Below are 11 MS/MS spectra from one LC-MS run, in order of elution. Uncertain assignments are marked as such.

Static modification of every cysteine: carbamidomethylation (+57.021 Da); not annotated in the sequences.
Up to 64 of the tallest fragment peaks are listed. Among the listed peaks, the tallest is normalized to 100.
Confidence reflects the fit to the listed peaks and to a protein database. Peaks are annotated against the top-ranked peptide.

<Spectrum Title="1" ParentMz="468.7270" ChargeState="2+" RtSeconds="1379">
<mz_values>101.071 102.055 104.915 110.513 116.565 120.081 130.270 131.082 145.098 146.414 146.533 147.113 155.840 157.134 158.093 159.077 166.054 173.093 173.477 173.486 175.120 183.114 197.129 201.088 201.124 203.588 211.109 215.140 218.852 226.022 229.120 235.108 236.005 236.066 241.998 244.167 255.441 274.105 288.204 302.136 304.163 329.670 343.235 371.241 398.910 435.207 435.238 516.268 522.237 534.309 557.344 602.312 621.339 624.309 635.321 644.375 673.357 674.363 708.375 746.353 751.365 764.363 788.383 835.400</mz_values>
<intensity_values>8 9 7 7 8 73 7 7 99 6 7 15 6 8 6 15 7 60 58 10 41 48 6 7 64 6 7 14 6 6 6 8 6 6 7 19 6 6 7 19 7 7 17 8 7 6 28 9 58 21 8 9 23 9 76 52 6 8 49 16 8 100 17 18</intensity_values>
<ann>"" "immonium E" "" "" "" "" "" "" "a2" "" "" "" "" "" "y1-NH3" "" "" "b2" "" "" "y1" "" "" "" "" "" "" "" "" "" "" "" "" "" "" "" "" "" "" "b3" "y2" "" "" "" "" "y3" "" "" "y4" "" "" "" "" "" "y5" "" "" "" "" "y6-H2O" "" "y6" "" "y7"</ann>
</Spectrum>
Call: TAELSMER
Certainty: 99%
Share of listed intensity explained: 40%
Taxon: Nitratidesulfovibrio vulgaris
Order taken from the database: none

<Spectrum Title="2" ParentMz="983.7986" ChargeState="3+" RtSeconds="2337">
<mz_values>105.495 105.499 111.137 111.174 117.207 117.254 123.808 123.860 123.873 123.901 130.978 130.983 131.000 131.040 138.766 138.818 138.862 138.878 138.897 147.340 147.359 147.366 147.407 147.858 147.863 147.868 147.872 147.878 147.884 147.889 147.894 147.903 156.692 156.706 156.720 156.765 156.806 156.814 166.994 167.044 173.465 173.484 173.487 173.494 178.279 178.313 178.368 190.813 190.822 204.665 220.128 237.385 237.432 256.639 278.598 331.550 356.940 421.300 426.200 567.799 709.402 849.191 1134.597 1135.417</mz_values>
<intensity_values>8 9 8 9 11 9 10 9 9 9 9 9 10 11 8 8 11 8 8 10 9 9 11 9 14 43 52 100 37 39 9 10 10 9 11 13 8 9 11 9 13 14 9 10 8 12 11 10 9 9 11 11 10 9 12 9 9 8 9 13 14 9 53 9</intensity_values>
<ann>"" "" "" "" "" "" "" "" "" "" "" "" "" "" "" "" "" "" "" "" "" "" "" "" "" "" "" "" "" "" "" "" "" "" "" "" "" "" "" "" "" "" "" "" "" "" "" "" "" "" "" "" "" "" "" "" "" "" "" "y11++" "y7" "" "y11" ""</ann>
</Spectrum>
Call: AAQEATGTAEAEAQGTADAAPAQEPATPAPR
Certainty: 60%
Competing matches: something unlisted, 40%

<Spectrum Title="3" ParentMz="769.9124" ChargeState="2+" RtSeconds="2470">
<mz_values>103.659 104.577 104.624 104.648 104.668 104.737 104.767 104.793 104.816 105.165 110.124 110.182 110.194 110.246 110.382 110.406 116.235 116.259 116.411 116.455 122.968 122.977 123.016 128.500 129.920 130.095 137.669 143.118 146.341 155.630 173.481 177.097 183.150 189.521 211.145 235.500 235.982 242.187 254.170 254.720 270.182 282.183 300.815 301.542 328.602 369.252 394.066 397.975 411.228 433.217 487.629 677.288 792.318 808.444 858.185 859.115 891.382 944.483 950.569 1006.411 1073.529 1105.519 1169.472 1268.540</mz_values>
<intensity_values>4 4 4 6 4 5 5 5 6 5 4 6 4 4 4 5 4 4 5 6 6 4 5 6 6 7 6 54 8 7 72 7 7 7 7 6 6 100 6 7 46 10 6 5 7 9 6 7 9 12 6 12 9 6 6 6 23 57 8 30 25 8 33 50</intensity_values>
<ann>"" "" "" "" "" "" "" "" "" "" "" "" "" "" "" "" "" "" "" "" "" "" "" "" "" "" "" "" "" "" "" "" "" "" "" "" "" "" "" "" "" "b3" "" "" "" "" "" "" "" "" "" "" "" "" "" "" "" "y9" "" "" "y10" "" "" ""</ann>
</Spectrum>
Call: LAPLAEPSQTVAEGR
Certainty: 60%
Competing matches: something unlisted, 40%

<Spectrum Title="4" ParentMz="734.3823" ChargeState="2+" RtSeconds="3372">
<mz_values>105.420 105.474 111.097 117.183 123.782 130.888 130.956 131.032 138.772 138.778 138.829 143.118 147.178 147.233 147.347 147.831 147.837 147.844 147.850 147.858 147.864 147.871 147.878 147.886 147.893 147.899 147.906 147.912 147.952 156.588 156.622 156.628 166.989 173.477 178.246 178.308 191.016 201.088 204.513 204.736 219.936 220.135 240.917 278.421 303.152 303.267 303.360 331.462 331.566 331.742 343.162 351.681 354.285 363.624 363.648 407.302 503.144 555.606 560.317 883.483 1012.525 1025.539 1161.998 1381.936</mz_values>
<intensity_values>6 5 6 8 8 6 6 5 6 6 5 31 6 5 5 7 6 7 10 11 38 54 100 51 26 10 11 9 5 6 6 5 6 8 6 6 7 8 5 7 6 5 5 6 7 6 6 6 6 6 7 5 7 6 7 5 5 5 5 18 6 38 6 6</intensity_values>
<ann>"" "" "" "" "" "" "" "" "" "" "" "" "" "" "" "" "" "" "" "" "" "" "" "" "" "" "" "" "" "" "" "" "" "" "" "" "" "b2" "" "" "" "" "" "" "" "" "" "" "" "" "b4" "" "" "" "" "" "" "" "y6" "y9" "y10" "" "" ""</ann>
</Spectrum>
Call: AEAALEHSVAGSIGR
Certainty: 90%
Share of listed intensity explained: 6%
Taxon: Nitratidesulfovibrio vulgaris
Order taken from the database: A1-E2, H7-V9, A10-R15

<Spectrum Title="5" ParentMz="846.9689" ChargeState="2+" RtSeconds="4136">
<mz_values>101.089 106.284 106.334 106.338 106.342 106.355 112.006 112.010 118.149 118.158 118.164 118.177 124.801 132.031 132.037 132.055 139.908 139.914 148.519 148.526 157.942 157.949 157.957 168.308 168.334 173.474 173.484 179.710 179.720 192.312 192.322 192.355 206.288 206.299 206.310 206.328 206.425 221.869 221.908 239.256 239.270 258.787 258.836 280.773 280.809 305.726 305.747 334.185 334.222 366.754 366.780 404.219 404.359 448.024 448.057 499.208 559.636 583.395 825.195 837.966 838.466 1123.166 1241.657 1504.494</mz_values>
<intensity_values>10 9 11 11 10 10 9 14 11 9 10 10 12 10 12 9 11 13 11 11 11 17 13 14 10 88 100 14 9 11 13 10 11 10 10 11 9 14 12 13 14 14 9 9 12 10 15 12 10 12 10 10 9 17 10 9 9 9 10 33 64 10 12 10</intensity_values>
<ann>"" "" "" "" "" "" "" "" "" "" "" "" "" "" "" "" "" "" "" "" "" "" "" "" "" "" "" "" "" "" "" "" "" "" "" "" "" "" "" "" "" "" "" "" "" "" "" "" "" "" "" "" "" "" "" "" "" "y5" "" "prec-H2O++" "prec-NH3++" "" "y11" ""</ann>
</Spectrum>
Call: QPILNATEQDVIVPR
Certainty: 60%
Competing matches: something unlisted, 40%

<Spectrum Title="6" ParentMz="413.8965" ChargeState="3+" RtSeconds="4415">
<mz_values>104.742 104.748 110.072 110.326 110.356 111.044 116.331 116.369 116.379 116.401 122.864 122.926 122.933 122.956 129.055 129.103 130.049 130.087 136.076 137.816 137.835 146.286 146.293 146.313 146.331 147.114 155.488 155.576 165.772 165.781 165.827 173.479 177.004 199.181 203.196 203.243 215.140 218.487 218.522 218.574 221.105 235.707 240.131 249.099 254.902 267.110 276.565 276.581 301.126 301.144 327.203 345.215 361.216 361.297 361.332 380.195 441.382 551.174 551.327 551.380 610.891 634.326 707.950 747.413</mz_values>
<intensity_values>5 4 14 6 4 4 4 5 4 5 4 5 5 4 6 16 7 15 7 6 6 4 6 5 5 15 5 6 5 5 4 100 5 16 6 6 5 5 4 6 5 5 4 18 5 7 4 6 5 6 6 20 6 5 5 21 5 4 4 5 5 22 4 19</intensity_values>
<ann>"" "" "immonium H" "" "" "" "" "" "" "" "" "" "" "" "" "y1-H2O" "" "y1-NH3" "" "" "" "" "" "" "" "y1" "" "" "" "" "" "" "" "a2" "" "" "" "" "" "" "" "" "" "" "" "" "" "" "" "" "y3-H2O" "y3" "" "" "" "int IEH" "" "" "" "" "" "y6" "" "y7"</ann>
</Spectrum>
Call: LIEHLGMTPTK
Certainty: 90%
Share of listed intensity explained: 30%
Taxon: Nitratidesulfovibrio vulgaris
Order taken from the database: L1-H4, G6-T8, P9-T10

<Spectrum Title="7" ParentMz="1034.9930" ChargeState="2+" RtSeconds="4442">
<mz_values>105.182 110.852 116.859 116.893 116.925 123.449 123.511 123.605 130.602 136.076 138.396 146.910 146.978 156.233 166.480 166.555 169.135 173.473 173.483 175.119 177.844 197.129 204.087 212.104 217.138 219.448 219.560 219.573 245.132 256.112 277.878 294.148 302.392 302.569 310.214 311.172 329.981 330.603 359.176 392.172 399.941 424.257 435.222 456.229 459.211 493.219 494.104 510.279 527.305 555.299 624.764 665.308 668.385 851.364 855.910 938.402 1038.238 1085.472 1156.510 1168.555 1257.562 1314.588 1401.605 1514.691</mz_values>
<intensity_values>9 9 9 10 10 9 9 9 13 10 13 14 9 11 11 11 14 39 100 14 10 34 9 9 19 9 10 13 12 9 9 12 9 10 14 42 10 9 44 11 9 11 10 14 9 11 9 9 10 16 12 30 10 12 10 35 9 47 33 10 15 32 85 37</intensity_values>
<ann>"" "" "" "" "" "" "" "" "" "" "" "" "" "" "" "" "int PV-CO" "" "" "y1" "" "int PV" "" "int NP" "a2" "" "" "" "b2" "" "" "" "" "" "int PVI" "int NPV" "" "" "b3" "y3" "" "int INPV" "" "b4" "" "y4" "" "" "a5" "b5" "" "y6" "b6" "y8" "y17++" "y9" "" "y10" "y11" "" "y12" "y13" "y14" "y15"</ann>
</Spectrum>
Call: MINPVISGTAFSADTATGCR
Certainty: 99%
Share of listed intensity explained: 55%
Taxon: Nitratidesulfovibrio vulgaris
Order taken from the database: M1-I2, A13-D14, T15-A16, G18-C19

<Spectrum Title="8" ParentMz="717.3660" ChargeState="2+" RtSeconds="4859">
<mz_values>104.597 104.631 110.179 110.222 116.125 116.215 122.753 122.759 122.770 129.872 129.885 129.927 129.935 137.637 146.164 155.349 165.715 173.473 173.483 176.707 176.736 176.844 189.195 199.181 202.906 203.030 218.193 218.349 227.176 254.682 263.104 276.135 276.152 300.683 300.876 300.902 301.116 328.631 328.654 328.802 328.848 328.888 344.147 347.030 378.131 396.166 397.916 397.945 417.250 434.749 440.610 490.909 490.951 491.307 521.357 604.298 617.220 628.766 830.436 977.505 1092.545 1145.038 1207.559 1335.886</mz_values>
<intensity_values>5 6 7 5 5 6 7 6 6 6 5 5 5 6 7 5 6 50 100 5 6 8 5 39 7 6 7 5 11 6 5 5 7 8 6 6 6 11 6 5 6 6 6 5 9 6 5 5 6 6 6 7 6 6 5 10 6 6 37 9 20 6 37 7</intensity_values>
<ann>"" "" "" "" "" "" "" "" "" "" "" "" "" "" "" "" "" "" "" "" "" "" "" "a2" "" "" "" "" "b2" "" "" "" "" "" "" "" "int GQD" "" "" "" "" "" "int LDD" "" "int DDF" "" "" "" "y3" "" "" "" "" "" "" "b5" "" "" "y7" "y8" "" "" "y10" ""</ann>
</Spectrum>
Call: LLDDFIGQDELR
Certainty: 90%
Share of listed intensity explained: 26%
Taxon: Nitratidesulfovibrio vulgaris
Order taken from the database: I6-D9, E10-R12

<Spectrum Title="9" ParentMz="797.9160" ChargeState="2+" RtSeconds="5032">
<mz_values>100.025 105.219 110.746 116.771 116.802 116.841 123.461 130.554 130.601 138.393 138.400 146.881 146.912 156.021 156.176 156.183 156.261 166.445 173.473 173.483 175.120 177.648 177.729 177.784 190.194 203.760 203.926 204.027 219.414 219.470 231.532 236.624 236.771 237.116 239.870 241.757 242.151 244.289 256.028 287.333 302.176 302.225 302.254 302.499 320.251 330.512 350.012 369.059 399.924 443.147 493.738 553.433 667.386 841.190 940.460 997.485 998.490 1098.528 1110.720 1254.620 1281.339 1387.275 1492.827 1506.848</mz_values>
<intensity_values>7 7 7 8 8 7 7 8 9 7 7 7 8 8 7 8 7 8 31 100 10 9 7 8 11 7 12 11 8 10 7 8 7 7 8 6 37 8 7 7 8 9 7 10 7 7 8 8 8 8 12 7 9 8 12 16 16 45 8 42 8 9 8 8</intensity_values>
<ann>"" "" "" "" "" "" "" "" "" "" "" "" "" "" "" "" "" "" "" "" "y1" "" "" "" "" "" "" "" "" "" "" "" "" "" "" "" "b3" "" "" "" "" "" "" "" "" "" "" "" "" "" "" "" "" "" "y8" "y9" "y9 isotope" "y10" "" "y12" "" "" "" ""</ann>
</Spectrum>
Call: AGLVGVTGYTGMELAR
Certainty: 90%
Share of listed intensity explained: 24%
Taxon: Nitratidesulfovibrio vulgaris
Order taken from the database: A1-L3, G5-V6, Y9-A15

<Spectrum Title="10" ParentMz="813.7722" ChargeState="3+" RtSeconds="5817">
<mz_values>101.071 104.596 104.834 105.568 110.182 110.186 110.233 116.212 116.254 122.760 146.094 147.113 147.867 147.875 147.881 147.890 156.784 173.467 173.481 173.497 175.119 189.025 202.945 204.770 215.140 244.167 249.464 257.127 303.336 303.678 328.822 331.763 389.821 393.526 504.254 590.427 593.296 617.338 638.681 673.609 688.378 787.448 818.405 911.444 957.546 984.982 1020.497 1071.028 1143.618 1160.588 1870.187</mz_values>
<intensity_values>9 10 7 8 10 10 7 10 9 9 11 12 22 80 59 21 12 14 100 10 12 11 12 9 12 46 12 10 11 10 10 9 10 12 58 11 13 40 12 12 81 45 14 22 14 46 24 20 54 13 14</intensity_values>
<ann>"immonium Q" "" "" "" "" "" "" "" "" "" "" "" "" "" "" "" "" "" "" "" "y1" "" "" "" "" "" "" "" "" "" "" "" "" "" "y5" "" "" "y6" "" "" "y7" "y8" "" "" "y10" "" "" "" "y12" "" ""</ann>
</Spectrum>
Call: ISVAGGGSGVGVQQVGEGLVAIGNTGR
Certainty: 90%
Share of listed intensity explained: 28%
Taxon: Nitratidesulfovibrio vulgaris
Order taken from the database: I1-V15, G16-E17, G18-L19, G23-G26

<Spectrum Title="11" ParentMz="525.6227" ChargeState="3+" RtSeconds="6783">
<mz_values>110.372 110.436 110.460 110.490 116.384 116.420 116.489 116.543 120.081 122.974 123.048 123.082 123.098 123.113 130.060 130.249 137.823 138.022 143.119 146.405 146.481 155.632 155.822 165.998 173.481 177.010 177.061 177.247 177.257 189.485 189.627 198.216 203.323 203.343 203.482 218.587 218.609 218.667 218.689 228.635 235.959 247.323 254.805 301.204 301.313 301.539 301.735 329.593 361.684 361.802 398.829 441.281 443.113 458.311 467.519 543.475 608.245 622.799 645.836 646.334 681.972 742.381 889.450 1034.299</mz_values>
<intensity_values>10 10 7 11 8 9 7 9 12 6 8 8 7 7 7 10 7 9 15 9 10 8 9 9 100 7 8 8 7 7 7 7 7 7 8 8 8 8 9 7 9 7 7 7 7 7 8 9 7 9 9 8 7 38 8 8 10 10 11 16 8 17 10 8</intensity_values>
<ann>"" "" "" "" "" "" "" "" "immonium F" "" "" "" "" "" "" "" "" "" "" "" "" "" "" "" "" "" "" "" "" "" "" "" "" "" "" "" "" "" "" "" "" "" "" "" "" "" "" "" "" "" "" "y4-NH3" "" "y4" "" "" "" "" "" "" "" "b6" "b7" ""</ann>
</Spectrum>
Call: LREVEDFEVGLLR
Certainty: 90%
Share of listed intensity explained: 13%
Taxon: Nitratidesulfovibrio vulgaris
Order taken from the database: L1-D6, E8-V9, G10-R13

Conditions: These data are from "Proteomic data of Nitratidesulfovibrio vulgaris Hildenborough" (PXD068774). The biological source of the sample is Nitratidesulfovibrio vulgaris str. Hildenborough. Cell pellets freeze-thaw lysed, deoxycholate, DTT/IAA, in-solution trypsin digestion, BSA spike, C18 ziptip desalting; nanoLC C18 120-min gradient, Orbitrap Fusion positive mode, CID MS2 in ion trap, label-free. Sample details: strain: Hildenborough DSM 644; material: whole cell pellet; treatment: no sulfamethoxazole; dose: 0 µM; medium: hydrogen, acetate, sulfate; time: day 31, late stationary phase; extract: tryptic digest of crude extract. Digested with trypsin. How were the spectra acquired? On Orbitrap Fusion, using HCD.